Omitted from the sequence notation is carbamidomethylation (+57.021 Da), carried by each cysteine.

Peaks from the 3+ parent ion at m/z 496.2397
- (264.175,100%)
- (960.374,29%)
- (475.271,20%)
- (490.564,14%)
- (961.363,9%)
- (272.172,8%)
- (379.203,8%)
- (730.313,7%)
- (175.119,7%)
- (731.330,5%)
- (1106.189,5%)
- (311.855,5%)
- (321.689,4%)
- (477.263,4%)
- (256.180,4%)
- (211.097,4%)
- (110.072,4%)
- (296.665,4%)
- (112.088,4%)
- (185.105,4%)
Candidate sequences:
  RNNTEDDDVRPR: very likely, 90%
Formula: C57H95N23O24; Calculated monoisotopic mass: 1485.6920 Da; Mass error: +3.5 ppm; Bond coverage: 5 of 11; Measured neutral mass: 1485.697 Da
Matched peaks:
112.088	Imm-R-NH3
175.119	y1
256.180	internal-VR
264.175	y4++
272.172	y2
321.689	y5++
379.203	y6++
490.564	parent-NH3+++
730.313	b6
960.374	b8

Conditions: The analysed material came from Mus musculus. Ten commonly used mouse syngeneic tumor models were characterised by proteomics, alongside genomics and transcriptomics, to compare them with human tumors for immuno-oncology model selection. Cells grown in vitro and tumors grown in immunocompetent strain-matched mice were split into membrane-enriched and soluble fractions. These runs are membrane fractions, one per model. Sample details: strain: EL4; tumor type: T cell lymphoma; extract: membrane-enriched fraction. The digest was prepared with trypsin. Spectra were recorded on Q Exactive using HCD fragmentation.